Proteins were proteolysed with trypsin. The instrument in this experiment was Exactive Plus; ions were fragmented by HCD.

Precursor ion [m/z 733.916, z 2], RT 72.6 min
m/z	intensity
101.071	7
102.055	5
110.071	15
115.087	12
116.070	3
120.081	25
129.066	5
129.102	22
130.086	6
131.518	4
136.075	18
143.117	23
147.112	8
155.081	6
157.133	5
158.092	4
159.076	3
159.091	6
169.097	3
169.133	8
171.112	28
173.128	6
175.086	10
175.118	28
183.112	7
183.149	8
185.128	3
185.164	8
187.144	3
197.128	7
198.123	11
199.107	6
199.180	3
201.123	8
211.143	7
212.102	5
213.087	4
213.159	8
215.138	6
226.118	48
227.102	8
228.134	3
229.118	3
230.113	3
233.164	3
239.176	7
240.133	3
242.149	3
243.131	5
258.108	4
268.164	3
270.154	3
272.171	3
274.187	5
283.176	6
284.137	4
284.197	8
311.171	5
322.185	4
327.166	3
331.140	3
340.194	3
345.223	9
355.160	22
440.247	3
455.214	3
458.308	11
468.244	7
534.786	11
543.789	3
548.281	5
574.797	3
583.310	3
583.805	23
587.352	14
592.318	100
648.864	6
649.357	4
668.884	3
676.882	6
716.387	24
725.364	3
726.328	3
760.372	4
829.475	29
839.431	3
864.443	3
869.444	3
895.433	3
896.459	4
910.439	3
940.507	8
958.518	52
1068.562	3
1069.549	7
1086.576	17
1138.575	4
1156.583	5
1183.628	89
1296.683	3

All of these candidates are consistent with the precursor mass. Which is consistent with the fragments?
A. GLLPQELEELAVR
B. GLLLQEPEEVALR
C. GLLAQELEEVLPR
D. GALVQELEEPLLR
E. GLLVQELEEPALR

Answer A: GLLPQELEELAVR. Matching the b and y ions to the spectrum gives 15 for A, 9 for B, 7 for C, 3 for D and 6 for E.

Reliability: 99%
Assignments: 101.071 imm Q, 102.055 imm E, 143.117 a2, 157.133 internal-LA-CO, 158.092 y1-NH3, 171.112 b2, 175.118 y1, 183.149 internal-LP-CO, 185.128 internal-LA, 198.123 internal-PQ-CO, 211.143 internal-LP, 215.138 internal-EL-CO, 226.118 internal-PQ, 230.113 internal-QE-CO, 243.131 internal-EL, 258.108 internal-QE, 274.187 y2, 284.197 b3, 345.223 y3, 355.160 internal-PQE, 458.308 y4, 468.244 internal-LPQE, 534.786 y9-H2O++, 543.789 y9++, 583.310 y10-H2O++, 583.805 y10-NH3++, 587.352 y5, 592.318 y10++, 648.864 y11++, 716.387 y6, 726.328 internal-PQELEE, 829.475 y7, 940.507 y8-H2O, 958.518 y8, 1068.562 y9-H2O, 1069.549 y9-NH3, 1086.576 y9, 1183.628 y10